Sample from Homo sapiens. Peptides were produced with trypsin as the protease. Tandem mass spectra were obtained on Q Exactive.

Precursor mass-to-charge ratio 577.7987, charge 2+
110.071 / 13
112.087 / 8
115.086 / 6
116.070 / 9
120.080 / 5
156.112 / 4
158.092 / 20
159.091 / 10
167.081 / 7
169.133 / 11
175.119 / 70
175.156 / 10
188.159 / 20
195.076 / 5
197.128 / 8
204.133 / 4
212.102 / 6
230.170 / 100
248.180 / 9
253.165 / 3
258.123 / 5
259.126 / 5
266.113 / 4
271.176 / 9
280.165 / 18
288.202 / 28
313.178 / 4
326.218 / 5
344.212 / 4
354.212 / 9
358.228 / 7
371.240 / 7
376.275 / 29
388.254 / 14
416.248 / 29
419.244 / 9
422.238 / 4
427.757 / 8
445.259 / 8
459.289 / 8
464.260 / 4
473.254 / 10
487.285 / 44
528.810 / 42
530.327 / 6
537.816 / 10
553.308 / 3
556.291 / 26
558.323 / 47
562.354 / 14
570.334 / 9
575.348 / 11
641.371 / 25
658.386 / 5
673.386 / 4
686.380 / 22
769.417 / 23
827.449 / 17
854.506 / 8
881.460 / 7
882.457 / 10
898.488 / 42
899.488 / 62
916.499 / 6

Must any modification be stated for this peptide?
Yes, record a TMT 6/10/11-plex tag on the N-terminus and phosphorylation on T5.

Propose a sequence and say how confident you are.
[TMT6plex]-WAAQT[Phospho]IR 99%

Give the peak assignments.
112.087 immonium R-NH3, 158.092 y1-NH3, 159.091 immonium W, 175.119 y1, 230.170 cleaved tag, 271.176 y2-NH3, 288.202 y2, 371.240 y3-H3PO4, 388.254 a1, 416.248 b1, 459.289 a2, 487.285 b2, 528.810 p-H3PO4^2, 530.327 a3, 558.323 b3, 570.334 y5-H3PO4, 641.371 y6-H3PO4, 658.386 a4, 686.380 b4, 769.417 b5-H3PO4